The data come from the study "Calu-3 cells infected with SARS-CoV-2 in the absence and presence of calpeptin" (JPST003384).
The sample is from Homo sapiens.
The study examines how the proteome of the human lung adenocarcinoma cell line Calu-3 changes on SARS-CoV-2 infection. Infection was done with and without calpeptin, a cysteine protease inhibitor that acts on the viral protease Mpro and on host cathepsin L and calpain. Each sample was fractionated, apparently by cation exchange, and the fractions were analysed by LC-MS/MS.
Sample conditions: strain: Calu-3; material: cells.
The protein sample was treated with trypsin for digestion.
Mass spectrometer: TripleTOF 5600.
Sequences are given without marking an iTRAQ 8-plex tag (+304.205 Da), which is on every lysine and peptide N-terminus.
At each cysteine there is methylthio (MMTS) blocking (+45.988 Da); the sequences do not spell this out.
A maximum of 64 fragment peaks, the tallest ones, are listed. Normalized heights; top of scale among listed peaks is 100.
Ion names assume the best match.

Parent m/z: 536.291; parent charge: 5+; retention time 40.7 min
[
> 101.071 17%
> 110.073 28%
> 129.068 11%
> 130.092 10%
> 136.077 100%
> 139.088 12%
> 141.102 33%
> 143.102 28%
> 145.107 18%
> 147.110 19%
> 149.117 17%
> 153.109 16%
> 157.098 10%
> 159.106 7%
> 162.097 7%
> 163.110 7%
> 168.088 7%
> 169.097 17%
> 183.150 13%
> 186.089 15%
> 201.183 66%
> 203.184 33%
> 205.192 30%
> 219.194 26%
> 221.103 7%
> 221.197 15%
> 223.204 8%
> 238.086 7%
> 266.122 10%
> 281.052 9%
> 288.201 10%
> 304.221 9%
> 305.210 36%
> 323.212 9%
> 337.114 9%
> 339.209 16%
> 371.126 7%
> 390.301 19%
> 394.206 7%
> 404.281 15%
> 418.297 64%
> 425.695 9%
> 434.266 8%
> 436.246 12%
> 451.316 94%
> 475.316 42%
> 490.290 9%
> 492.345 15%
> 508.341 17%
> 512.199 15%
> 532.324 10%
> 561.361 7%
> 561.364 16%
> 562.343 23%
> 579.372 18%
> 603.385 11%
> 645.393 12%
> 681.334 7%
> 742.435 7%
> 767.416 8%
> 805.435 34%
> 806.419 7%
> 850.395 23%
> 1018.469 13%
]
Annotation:
451.316	y1
579.372	y2
742.435	y3
418.297	b1
475.316	b2
603.385	b3
805.435	b5
561.364	y2-H2O
562.343	y2-NH3
390.301	a1
101.071	imm Q
110.073	imm H
136.077	imm Y
305.210	cleaved tag
Putative peptide: LGQSDPAPLQHQMDIYQK 90%
Matched intensity: 42%
Cleavages seen: 7 of 17
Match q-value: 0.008
Source protein: Transketolase (TKT, P29401)